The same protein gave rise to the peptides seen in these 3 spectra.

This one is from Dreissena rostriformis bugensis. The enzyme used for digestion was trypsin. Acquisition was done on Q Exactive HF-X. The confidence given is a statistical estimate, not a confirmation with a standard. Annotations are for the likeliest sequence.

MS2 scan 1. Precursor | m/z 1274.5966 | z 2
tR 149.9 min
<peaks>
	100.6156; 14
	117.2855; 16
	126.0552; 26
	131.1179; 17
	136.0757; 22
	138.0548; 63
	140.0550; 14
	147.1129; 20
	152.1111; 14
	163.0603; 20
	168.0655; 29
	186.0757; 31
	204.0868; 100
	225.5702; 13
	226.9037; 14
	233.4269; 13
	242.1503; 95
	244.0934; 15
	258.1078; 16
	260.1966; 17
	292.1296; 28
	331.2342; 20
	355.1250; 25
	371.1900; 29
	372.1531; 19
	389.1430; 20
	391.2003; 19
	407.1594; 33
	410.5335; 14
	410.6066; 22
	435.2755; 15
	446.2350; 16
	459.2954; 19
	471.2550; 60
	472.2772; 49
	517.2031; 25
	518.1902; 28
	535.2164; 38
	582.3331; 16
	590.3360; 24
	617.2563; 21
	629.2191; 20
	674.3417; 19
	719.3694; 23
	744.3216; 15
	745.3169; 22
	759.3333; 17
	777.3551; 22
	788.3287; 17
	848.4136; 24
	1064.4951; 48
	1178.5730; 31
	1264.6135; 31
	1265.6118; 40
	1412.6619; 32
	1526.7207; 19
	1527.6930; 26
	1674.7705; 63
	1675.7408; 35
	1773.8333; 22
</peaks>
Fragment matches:
147.1129  y1
260.1966  y2
331.2342  y3
459.2954  y4
590.3360  y5
719.3694  y6
848.4136  y7
1064.4951  y9
1264.6135  y11
1526.7207  y13
242.1503  b2
371.1900  b3
759.3333  b6-NH3
1265.6118  precursor-H2O++
372.1531  internal QEN
389.1430  internal ENY-H2O
391.2003  internal YQV
407.1594  internal ENY
518.1902  internal EEMQ
535.2164  internal QENY
136.0757  imm. Y
Likeliest peptide: IQENYQVFDFSLSEEEMQALK
Assignment confidence: 99%

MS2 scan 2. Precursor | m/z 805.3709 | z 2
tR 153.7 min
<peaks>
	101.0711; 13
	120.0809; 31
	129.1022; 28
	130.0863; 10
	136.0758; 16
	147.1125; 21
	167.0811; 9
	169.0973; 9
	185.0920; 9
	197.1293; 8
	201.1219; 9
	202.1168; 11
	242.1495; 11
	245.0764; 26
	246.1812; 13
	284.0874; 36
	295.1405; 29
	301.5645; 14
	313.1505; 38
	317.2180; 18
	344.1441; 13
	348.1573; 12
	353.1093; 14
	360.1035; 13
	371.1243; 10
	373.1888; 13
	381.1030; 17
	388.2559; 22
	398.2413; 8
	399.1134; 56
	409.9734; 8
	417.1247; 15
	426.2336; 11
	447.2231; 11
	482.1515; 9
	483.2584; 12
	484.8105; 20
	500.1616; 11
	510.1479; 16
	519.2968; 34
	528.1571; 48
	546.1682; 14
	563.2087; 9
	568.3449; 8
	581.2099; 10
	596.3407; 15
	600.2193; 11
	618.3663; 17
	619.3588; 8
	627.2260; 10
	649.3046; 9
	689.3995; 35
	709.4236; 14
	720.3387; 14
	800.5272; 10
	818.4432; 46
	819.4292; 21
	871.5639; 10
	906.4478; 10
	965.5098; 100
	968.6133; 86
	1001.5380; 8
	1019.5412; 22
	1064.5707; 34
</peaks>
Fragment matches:
147.1125  y1
246.1812  y2
317.2180  y3
388.2559  y4
519.2968  y5
618.3663  y6
689.3995  y7
818.4432  y8
965.5098  y9
483.2584  y9++
1064.5707  y10
417.1247  b4
546.1682  b5
129.1022  y1-H2O
130.0863  y1-NH3
284.0874  b3-H2O
399.1134  b4-H2O
528.1571  b5-H2O
627.2260  b6-H2O
242.1495  internal AAV
245.0764  internal DE
344.1441  internal DEV
348.1573  internal FEA
360.1035  internal DDE
373.1888  internal AVMA
447.2231  internal VFEA
120.0809  imm. F
Likeliest peptide: EGDDEVFEAVMAAVK
Assignment confidence: 99%

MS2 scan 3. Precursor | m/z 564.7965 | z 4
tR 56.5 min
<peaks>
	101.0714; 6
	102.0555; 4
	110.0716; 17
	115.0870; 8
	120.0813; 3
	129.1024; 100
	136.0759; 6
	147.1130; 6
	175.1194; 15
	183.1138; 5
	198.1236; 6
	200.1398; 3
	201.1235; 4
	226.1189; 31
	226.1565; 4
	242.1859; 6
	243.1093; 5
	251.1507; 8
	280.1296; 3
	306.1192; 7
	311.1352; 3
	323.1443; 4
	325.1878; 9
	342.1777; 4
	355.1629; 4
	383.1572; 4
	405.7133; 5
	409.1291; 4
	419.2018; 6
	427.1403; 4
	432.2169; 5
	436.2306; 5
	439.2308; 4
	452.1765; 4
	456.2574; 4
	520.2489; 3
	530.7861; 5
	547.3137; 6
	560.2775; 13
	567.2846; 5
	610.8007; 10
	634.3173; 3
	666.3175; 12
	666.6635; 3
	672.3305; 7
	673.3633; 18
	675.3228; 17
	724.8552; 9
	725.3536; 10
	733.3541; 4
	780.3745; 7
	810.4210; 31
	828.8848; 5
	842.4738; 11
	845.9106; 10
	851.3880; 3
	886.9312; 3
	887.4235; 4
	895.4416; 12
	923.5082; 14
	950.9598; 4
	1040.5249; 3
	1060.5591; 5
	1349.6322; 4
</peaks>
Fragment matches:
175.1194  y1
432.2169  y3
560.2775  y4
673.3633  y5
810.4210  y6
405.7133  y6++
923.5082  y7
1060.5591  y8
530.7861  y8++
610.8007  y9++
1349.6322  y10
675.3228  y10++
724.8552  y11++
845.9106  y13++
895.4416  y14++
672.3305  y16+++
242.1859  b2
666.3175  y10-H2O++
780.3745  y12-NH3++
886.9312  y14-NH3++
950.9598  y15-NH3++
198.1236  internal PQ-CO
226.1189  internal PQ
226.1565  internal KP
243.1093  internal NQ
251.1507  internal HL
325.1878  internal PQV
342.1777  internal QVN
409.1291  internal EC(+57.02)H-H2O
427.1403  internal EC(+57.02)H
439.2308  internal PQVN
567.2846  internal PQVNQ
101.0714  imm. Q
102.0555  imm. E
110.0716  imm. H
725.3536  y11++ isotope
Likeliest peptide: IKPQVNQVEC(+57.02)HLHLQQER
Assignment confidence: 99%

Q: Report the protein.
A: NADP-dependent oxidoreductase domain-containing protein (DPMN_014309, A0A9D4S3C2, Dreissena polymorpha).

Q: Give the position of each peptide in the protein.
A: EGDDEVFEAVMAAVK (27-41), IKPQVNQVECHLHLQQER (180-197), IQENYQVFDFSLSEEEMQALK (276-296).

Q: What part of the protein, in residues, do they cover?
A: The protein has 322 residues and they cover 54 of them (17%).